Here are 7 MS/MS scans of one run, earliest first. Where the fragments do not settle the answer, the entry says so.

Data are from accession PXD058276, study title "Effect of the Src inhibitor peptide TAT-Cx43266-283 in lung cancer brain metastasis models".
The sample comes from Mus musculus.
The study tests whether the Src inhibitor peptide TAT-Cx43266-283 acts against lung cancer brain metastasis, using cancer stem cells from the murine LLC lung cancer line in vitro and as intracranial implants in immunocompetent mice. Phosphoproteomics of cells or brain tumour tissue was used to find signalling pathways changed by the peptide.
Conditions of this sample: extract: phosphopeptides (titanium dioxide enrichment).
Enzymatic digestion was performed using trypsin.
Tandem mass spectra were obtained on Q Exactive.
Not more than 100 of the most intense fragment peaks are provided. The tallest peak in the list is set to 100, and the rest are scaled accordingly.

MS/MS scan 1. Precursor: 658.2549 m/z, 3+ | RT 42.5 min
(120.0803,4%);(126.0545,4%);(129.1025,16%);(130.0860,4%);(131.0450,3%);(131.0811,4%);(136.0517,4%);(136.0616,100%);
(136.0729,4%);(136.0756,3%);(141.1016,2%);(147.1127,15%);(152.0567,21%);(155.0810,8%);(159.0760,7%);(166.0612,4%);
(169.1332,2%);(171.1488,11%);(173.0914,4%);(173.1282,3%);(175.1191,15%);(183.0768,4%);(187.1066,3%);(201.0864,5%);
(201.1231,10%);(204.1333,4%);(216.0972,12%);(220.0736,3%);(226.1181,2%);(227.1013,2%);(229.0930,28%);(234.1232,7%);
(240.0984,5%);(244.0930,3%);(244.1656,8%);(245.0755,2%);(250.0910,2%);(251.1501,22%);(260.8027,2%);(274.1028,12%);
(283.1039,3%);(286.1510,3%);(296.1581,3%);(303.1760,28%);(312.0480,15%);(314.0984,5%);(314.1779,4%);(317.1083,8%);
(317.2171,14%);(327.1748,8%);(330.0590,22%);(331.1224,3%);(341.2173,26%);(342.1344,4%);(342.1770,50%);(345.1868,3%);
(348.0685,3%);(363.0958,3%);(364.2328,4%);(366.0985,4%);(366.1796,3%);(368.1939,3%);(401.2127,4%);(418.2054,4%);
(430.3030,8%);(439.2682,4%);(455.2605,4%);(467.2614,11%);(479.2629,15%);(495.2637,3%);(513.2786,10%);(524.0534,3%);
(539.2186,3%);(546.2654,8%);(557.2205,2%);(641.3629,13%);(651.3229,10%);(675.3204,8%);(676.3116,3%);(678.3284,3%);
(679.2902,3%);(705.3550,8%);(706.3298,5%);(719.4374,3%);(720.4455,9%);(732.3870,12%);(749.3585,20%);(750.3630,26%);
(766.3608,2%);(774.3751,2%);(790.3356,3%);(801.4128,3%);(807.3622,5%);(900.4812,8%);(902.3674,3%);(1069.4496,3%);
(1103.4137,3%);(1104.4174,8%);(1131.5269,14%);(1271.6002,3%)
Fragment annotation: 175.12 (y1), 251.15 (b2), 364.23 (b3), 479.26 (b4), 705.36 (b6), 345.19 (y3-H3PO4), 513.28 (y5-H3PO4), 774.38 (b7-H2O)
Interpretation: IHIDPESQDC(cam)S(ph)PATS(ph)R
Conf.: low, 60%
Could also be: IHIDPESQDC(cam)S(ph)PAT(ph)SR [very low, 20%]; IHIDPES(ph)QDC(cam)SPATS(ph)R [very low, 5%]
The peaks do not settle the modification site.
Measured neutral mass: 1971.743 Da

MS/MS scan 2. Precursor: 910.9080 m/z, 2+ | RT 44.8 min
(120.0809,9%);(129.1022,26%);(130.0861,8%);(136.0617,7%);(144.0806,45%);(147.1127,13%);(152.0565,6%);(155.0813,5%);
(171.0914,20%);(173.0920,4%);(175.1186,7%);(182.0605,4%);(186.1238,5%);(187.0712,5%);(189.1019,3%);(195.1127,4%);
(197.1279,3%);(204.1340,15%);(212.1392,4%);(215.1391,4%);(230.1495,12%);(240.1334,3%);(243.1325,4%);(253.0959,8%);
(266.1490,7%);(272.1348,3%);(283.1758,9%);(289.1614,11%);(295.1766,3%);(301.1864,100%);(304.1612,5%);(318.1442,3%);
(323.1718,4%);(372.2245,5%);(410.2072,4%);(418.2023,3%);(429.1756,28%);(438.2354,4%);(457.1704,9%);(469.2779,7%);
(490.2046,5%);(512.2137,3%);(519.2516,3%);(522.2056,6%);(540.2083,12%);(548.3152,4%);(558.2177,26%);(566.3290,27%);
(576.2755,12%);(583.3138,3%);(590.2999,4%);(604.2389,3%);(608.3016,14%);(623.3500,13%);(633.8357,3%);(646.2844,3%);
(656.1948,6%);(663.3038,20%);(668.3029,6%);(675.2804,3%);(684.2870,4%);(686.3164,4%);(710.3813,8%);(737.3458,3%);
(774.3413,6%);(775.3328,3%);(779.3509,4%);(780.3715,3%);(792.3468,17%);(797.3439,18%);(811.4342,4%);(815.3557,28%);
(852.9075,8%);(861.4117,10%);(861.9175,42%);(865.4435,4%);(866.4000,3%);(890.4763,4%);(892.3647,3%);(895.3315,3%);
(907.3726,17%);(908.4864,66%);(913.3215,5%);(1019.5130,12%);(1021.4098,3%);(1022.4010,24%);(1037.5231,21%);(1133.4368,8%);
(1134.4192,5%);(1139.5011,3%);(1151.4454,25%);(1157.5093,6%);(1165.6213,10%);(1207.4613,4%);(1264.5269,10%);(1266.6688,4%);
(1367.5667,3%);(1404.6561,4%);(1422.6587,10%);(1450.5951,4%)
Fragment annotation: 147.11 (y1), 204.13 (y2), 301.19 (y3), 372.22 (y4), 469.28 (y5), 566.33 (y6), 623.35 (y7), 710.38 (y8), 811.43 (y9), 908.49 (y10), 1037.52 (y11), 1165.62 (y12), 583.31 (y12++), 1266.67 (y13), 633.84 (y13++), 656.19 (b5), 129.10 (y1-H2O), 130.09 (y1-NH3), 186.12 (y2-H2O), 283.18 (y3-H2O), 890.48 (y10-H2O), 1019.51 (y11-H2O), 457.17 (b4-H3PO4), 558.22 (b5-H3PO4), 686.32 (b6-H3PO4), 815.36 (b7-H3PO4), 1157.51 (b11-H3PO4), 1422.66 (b14-H3PO4), 861.92 (precursor-H3PO4++), 155.08 (int(GP)), 195.11 (int(PP)), 212.14 (int(TK-H2O)), 230.15 (int(TK)), 266.15 (int(PPA)), 323.17 (int(GPPA)), 120.08 (immonium F)
Interpretation: (pyro)-QES(ph)FTKEPTSGPPAPGK
Conf.: very high, 98%
PTMs: cyclisation to pyroglutamate on the N-terminus and phosphorylation on S3
Chemical formula: C77H118N19O30P
Mass error: -0.8 ppm
Measured neutral mass: 1819.801 Da

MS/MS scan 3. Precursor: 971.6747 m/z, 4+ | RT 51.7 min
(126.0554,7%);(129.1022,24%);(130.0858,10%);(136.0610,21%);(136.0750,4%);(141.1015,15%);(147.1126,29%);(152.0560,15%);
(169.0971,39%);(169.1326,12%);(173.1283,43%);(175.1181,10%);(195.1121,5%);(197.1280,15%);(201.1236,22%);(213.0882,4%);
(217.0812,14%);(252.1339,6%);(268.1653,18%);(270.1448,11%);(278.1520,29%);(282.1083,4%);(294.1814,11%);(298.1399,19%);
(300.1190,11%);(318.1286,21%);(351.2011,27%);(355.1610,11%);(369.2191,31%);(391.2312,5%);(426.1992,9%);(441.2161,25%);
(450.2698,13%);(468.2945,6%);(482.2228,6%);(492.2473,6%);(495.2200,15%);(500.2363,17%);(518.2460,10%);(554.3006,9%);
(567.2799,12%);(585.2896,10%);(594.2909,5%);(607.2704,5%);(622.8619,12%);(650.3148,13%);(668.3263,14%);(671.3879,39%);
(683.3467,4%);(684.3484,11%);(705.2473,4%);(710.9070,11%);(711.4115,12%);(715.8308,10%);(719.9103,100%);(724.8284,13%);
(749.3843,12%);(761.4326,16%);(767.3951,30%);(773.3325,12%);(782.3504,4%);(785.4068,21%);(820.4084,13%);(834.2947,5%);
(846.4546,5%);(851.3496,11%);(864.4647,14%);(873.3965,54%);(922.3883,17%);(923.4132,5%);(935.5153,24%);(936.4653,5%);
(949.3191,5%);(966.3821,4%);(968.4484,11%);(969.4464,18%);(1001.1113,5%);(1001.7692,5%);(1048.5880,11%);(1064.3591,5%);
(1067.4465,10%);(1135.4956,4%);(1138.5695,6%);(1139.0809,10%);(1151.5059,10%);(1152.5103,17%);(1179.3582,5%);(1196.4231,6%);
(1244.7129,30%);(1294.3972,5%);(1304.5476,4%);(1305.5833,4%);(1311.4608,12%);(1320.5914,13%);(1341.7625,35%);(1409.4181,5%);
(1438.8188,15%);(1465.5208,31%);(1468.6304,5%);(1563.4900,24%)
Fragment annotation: 147.11 (y1), 864.46 (y7), 935.52 (y8), 1048.59 (y9), 1244.71 (y11), 622.86 (y11++), 1341.76 (y12), 671.39 (y12++), 1438.82 (y13), 719.91 (y13++), 201.12 (b2), 518.25 (b5), 785.41 (b8), 129.10 (y1-H2O), 130.09 (y1-NH3), 594.29 (y5-NH3), 846.45 (y7-H2O), 710.91 (y13-H2O++), 761.43 (y14-H3PO4++), 270.14 (b3-H2O), 500.24 (b5-H2O), 668.33 (b7-H2O), 767.40 (b8-H2O), 173.13 (a2), 268.17 (int(PAV)), 294.18 (int(VPP)), 300.12 (int(SET-H2O)), 318.13 (int(SET)), 391.23 (int(PPPV)), 705.25 (int(PPVS(ph)ED)), 711.41 (y13-H2O++ iso1)
Interpretation: TVSETPAVPPVS(ph)EDEDDDDDAT(ph)PPPVIAPRPEHTK
Conf.: high, 85%
PTMs: phosphorylation on S12 and phosphorylation on T22
Chemical formula: C159H249N41O68P2
Mass error: -1.7 ppm
Measured neutral mass: 3882.670 Da

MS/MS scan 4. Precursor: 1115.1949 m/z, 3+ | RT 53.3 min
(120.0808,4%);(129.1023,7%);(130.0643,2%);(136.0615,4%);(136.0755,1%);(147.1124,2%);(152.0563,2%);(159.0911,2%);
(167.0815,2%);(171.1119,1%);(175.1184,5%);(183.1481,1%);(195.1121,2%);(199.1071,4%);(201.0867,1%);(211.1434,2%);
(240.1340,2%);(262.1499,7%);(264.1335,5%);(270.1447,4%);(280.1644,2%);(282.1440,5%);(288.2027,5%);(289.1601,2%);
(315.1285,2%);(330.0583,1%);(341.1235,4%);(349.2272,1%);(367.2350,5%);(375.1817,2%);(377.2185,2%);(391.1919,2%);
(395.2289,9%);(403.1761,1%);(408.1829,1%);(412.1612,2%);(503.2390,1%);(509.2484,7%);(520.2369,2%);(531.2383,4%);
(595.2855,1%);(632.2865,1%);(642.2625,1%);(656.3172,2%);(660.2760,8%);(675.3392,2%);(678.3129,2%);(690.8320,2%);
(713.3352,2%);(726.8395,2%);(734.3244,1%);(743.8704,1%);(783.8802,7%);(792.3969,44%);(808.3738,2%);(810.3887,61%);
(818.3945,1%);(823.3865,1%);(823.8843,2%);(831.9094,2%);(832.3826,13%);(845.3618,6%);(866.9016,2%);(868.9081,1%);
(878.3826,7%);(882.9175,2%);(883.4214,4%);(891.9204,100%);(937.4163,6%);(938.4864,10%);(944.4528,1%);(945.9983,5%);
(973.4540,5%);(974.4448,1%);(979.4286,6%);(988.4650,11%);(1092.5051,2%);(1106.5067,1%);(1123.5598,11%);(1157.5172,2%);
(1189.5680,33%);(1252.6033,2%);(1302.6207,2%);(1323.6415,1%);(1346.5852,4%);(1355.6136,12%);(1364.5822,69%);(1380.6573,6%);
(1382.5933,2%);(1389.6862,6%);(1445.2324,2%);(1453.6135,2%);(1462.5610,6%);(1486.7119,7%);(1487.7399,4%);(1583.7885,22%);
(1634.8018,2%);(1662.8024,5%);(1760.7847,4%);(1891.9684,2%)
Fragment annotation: 175.12 (y1), 262.15 (y2), 391.19 (y3), 520.24 (y4), 878.38 (y8), 979.43 (y9), 1092.51 (y10), 1189.57 (y11), 595.29 (y11++), 1389.69 (y13), 743.87 (y14++), 1583.79 (y15), 792.40 (y15++), 946.00 (y18++), 199.11 (b2), 270.14 (b3), 531.24 (b6), 660.28 (b7), 988.47 (b10), 1760.78 (b17), 783.88 (y15-NH3++), 642.26 (b7-H2O), 1355.61 (b14-H3PO4), 678.31 (b14-H3PO4++), 726.84 (b15-H3PO4++), 1662.80 (b17-H3PO4), 831.91 (b17-H3PO4++), 171.11 (a2), 632.29 (a7), 264.13 (int(PPS-H2O)), 282.14 (int(PPS)), 395.23 (int(LPPS))
Interpretation: TPASSSETARPSNS(ph)PPLPPSLPLTGTAEEESR
Conf.: high, 85%
Could also be: TPASSSETARPS(ph)NSPPLPPSLPLTGTAEEESR [very low, 15%]
The peaks do not settle the modification site.
PTMs: phosphorylation on S14
Chemical formula: C137H224N39O56P
Mass error: +0.4 ppm
Measured neutral mass: 3342.563 Da

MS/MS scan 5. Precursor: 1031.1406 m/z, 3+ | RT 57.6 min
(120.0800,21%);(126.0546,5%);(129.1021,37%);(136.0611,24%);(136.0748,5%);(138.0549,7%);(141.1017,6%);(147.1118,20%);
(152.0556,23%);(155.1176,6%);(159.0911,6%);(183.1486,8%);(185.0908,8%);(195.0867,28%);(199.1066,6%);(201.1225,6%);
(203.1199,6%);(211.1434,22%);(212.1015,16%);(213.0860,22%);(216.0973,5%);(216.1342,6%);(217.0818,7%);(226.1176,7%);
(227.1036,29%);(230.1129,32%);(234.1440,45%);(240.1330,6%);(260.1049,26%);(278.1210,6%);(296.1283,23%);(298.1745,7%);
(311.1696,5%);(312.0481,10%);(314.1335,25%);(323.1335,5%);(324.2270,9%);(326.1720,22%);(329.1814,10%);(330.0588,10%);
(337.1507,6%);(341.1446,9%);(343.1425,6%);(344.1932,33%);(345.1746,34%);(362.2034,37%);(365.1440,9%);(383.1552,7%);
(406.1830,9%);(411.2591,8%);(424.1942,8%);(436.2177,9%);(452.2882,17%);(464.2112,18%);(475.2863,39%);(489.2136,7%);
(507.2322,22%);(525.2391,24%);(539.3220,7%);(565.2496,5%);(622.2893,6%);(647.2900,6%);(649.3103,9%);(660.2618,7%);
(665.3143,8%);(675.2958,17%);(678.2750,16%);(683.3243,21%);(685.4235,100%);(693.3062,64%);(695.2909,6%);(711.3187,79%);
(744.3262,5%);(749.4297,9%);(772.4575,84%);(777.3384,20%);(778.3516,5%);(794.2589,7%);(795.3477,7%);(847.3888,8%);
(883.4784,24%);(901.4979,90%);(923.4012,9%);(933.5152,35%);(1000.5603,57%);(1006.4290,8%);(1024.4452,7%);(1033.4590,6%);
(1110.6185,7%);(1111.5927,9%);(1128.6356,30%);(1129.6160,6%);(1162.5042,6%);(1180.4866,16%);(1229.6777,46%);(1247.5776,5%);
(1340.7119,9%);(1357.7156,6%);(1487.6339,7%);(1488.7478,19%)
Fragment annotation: 147.11 (y1), 234.14 (y2), 362.20 (y3), 475.29 (y4), 685.42 (y6), 772.46 (y7), 901.50 (y8), 1000.56 (y9), 1128.64 (y10), 1229.68 (y11), 1357.72 (y12), 1488.75 (y13), 195.09 (b2), 424.19 (b4), 525.24 (b5), 711.32 (b6), 923.40 (b8), 1024.45 (b9), 129.10 (y1-H2O), 216.13 (y2-H2O), 344.19 (y3-H2O), 345.17 (y3-NH3), 883.48 (y8-H2O), 1110.62 (y10-H2O), 1111.59 (y10-NH3), 1340.71 (y12-NH3), 278.12 (b3-H2O), 406.18 (b4-H2O), 507.23 (b5-H2O), 693.31 (b6-H2O), 1006.43 (b9-H2O), 1180.49 (b11-H3PO4), 683.32 (a6), 183.15 (int(PL-CO)), 185.09 (int(SP)), 199.11 (int(PE-CO)), 211.14 (int(PL)), 212.10 (int(TQ-H2O)), 213.09 (int(PD)), 216.10 (int(QS)), 217.08 (int(DT)), 227.10 (int(PE)), 230.11 (int(TQ)), 260.10 (int(MQ)), 298.17 (int(SPL)), 311.17 (int(TQV-H2O)), 314.13 (int(PDT)), 324.23 (int(PLL)), 326.17 (int(PEV)), 329.18 (int(TQV)), 411.26 (int(SPLL)), 452.29 (int(PLLQ)), 489.21 (int(MQTQ)), 159.09 (immonium W)
Interpretation: GHTQTWPDTSS(ph)PEVMQTQVESPLLQSK
Conf.: moderate, 65%
Could also be: GHTQTWPDTS(ph)SPEVMQTQVESPLLQSK [very low, 30%]
The peaks do not settle the modification site.
Measured neutral mass: 3090.400 Da

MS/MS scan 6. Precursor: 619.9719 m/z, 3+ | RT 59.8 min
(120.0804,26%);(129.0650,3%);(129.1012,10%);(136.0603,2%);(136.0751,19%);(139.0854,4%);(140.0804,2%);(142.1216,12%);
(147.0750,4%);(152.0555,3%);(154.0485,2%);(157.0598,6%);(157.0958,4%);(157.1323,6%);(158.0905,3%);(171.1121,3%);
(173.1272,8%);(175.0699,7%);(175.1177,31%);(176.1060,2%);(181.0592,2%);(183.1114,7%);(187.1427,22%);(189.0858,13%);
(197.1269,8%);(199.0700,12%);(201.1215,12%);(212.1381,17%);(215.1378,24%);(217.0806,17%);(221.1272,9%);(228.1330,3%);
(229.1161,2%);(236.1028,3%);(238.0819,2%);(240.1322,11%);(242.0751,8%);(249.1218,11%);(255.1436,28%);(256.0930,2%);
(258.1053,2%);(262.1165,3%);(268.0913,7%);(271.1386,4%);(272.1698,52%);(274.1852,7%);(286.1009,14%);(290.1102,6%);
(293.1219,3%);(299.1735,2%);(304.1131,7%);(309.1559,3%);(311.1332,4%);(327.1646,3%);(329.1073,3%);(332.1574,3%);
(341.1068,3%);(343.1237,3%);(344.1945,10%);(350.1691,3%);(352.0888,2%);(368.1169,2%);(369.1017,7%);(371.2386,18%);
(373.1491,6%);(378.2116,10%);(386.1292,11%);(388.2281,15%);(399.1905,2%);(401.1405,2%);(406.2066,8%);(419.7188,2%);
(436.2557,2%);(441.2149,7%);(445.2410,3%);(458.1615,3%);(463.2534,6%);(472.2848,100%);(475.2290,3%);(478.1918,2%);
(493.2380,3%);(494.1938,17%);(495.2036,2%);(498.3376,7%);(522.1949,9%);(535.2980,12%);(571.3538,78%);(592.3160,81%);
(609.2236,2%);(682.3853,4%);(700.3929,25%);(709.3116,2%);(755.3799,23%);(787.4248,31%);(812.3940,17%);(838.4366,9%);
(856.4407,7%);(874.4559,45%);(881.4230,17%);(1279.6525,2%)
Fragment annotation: 175.12 (y1), 272.17 (y2), 371.24 (y3), 472.28 (y4), 571.35 (y5), 700.39 (y6), 787.42 (y7), 874.46 (y8), 215.14 (b2), 463.25 (b4), 158.09 (y1-NH3), 255.14 (y2-NH3), 228.13 (y4-NH3++), 682.39 (y6-H2O), 856.44 (y8-H2O), 197.13 (b2-H2O), 344.19 (b3-H2O), 445.24 (b4-H2O), 187.14 (a2), 147.08 (int(SS-CO)), 157.06 (int(SS-H2O)), 171.11 (int(GI)), 173.13 (int(IS-CO)), 175.07 (int(SS)), 183.11 (int(IS-H2O)), 189.09 (int(SE-CO)), 199.07 (int(SE-H2O)), 201.12 (int(IS)), 217.08 (int(SE)), 221.13 (int(TF-CO)), 229.12 (int(EV)), 249.12 (int(TF)), 286.10 (int(SSE-H2O)), 304.11 (int(SSE)), 332.16 (int(TFT-H2O)), 350.17 (int(TFT)), 352.09 (int(PS(ph)S)), 522.19 (int(PS(ph)SGI)), 609.22 (int(PS(ph)SGIS)), 120.08 (immonium F)
Interpretation: ITFTPS(ph)SGISSEVTVPR
Conf.: low, 50%
Could also be: ITFTPSS(ph)GISSEVTVPR [low, 45%]
The peaks do not settle the modification site.
Measured neutral mass: 1856.894 Da

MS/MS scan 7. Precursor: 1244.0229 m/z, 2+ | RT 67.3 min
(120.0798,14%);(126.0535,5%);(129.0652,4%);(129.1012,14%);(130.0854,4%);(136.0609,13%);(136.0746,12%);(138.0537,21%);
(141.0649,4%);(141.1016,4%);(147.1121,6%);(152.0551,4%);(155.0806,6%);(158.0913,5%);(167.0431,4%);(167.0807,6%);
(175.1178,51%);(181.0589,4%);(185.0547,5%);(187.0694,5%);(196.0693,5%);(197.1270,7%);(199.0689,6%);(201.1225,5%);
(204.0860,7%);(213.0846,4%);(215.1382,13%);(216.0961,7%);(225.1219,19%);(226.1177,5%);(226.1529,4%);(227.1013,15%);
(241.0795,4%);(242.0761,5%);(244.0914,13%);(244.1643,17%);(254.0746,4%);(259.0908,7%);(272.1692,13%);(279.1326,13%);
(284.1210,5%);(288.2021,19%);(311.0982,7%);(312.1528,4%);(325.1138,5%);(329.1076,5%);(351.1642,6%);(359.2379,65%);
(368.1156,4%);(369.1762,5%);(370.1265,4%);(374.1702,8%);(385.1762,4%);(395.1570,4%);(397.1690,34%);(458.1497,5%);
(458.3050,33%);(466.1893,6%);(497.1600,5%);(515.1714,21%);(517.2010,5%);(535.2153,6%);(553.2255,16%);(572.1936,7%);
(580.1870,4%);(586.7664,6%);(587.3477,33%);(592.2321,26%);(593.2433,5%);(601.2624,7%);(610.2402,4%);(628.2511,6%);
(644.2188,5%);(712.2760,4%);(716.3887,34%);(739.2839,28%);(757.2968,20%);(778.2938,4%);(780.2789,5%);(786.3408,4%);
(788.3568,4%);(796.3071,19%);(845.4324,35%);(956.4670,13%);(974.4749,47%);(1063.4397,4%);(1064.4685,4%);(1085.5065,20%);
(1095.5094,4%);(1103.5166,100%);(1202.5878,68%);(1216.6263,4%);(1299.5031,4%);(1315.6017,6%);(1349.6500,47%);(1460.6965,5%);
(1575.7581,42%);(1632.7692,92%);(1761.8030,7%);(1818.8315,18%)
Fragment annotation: 175.12 (y1), 288.20 (y2), 359.24 (y3), 458.31 (y4), 587.35 (y5), 716.39 (y6), 845.43 (y7), 974.47 (y8), 1103.52 (y9), 1202.59 (y10), 1349.65 (y11), 1575.76 (y13), 1632.77 (y14), 1761.80 (y15), 1818.83 (y16), 158.09 (y1-NH3), 956.47 (y8-H2O), 1085.51 (y9-H2O), 1460.70 (y12-H2O), 225.12 (b2-H2O), 397.17 (b4-H2O), 628.25 (b7-H3PO4), 757.30 (b8-H3PO4), 215.14 (a2), 155.08 (int(GP)), 187.07 (int(GE)), 227.10 (int(PE)), 241.08 (int(EE-H2O)), 244.09 (int(GEG)), 259.09 (int(EE)), 284.12 (int(EGP)), 374.17 (int(PEF)), 120.08 (immonium F)
Interpretation: ELGDS(ph)SGEGPEFVEEEEEVALR
Conf.: low, 50%
Could also be: ELGDSS(ph)GEGPEFVEEEEEVALR [low, 45%]
The peaks do not settle the modification site.
Measured neutral mass: 2486.031 Da